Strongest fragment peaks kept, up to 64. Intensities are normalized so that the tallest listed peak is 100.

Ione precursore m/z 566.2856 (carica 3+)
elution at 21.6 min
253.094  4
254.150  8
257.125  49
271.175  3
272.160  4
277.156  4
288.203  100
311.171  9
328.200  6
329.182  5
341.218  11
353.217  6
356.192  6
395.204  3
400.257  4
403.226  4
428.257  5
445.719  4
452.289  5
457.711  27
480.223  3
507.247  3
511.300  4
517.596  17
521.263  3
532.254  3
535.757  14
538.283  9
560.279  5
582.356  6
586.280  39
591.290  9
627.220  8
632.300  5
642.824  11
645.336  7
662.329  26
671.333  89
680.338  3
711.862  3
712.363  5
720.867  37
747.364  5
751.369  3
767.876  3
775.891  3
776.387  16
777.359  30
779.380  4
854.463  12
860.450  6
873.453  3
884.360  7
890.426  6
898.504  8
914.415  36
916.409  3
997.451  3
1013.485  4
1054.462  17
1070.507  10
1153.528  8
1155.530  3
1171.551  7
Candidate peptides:
* GAQVGLTGVHDAGMDLR | 99%
Mods: none | Molecular formula: C70H117N23O24S | Precursor error: -0.8 ppm | Matched intensity: 73% | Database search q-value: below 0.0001 | Protein: Lipoprotein (MXAN_0659, Q1DEJ6) | Residues: 282-298
Peak identities:
* 288.203 = y2
* 403.226 = y3
* 591.290 = y5
* 662.329 = y6
* 777.359 = y7
* 914.415 = y8
* 457.711 = y8^2
* 1013.485 = y9
* 507.247 = y9^2
* 1070.507 = y10
* 535.757 = y10^2
* 1171.551 = y11
* 586.280 = y11^2
* 642.824 = y12^2
* 671.333 = y13^2
* 720.867 = y14^2
* 257.125 = b3
* 356.192 = b4
* 271.175 = y2-17
* 711.862 = y14-18^2
* 775.891 = y15-18^2
* 776.387 = y15-17^2
* 395.204 = b5-18
* 328.200 = a4
* 560.279 = precursor-18^3
* 253.094 = int. HD
* 254.150 = int. GLT-18
* 272.160 = int. GLT
* 329.182 = int. GLTG
* 712.363 = y14-18^2 13C

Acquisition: The sample material stems from Myxococcus xanthus DK 1622. Conditions of this sample: strain: DK1622 background; material: cells. The peptides come from proteins digested with trypsin. Spectra were acquired by HCD fragmentation; the instrument was Orbitrap Exploris 480.